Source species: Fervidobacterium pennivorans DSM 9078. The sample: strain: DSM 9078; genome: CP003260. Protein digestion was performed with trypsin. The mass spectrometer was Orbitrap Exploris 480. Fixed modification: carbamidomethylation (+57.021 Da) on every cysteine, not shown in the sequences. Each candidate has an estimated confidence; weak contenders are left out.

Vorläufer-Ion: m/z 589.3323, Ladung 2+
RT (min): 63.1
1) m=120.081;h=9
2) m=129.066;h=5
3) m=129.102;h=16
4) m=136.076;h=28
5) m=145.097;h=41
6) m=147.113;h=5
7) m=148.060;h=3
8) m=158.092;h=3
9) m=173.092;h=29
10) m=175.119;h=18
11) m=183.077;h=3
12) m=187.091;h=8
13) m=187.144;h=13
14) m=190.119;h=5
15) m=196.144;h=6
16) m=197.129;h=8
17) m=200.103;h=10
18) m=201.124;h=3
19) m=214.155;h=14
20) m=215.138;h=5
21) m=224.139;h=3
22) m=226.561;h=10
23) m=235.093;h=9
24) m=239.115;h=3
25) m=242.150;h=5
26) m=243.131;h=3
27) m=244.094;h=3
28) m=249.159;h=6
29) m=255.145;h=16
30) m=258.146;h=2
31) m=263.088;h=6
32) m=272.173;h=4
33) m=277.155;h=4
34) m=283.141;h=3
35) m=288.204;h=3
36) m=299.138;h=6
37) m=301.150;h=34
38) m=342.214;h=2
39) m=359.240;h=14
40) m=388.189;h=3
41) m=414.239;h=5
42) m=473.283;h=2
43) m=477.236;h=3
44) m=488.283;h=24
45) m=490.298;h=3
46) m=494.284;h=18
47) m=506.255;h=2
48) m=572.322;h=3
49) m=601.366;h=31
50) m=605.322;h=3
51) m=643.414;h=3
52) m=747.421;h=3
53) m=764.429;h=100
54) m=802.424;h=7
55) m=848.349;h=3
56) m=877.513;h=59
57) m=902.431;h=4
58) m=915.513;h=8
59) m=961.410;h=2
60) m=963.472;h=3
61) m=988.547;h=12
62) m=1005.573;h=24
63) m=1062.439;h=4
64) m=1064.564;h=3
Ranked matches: {"TAQIYIEALR": 0.99}
Modified residues: none
Formula: C53H88N14O16
Precursor error: -0.2 ppm
Intensity explained: 71%
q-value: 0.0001
From protein: Ribulose-5-phosphate 4-epimerase-like epimerase or aldolase (Ferpe_0843, H9UBR6)
Residues: 190-199
Organism: Fervidobacterium pennivorans
Residues whose order the peaks leave open: T1-A2
Peak labels:
175.119: y(1)
288.204: y(2)
359.240: y(3)
488.283: y(4)
601.366: y(5)
764.429: y(6)
877.513: y(7)
1005.573: y(8)
173.092: b(2)
301.150: b(3)
414.239: b(4)
158.092: y(1)-NH3
342.214: y(3)-NH3
988.547: y(8)-NH3
494.284: y(8)-H2O^2+
283.141: b(3)-H2O
145.097: a(2)
200.103: internal AQ
214.155: internal QI-CO
215.138: internal IE-CO
242.150: internal QI
243.131: internal IE
249.159: internal IY-CO
277.155: internal IY
477.236: internal YIEA
136.076: imm. Y